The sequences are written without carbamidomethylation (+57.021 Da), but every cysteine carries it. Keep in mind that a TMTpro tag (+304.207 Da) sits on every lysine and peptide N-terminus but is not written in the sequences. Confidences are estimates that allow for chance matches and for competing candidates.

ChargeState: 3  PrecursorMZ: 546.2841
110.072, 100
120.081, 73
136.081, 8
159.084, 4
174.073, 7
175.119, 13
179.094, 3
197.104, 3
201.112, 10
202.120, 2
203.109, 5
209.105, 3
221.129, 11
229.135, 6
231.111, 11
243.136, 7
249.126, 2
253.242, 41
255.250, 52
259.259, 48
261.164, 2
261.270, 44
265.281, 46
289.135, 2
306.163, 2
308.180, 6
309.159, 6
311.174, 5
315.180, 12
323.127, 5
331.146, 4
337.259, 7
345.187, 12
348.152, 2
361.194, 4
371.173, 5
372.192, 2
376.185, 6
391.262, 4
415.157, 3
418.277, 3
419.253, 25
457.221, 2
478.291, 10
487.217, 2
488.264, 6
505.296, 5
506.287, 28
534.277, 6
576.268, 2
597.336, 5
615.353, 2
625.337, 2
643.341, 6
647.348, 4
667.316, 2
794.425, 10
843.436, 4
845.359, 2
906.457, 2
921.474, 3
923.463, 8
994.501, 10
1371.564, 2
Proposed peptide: NSHAEFLDIMR - almost certain, 99%
PTMs: only the fixed ones
Molecular formula: C65[13C]7H114N18[15N]2O21S
Theoretical neutral mass: 1635.8364 Da
Explained intensity: 45%
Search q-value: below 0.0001
Residues whose order the peaks leave open: D8-I9
Peak assignments: imm H at 110.072; imm F at 120.081; y1+ at 175.119; int HA at 209.105; y2-NH3+ at 289.135; y2+ at 306.163; y5-H2O++ at 315.180; int AEF at 348.152; int FLD at 376.185; a1+ at 391.262; b1+ at 419.253; a2+ at 478.291; b2+ at 506.287; y4+ at 534.277; a3+ at 615.353; b3-H2O+ at 625.337; b3+ at 643.341; y5+ at 647.348; y6+ at 794.425; b5+ at 843.436; y7-NH3+ at 906.457; y7+ at 923.463; y8+ at 994.501

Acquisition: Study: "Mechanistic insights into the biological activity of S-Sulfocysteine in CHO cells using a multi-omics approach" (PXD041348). Source organism: Cricetulus griseus. Experimental condition: run type: fraction series; strain: CHO-K1 GS; material: cells; extract: tryptic peptides, high pH reversed-phase fraction; fraction: fraction 3. Proteins were digested with trypsin. MS used: timsTOF Pro.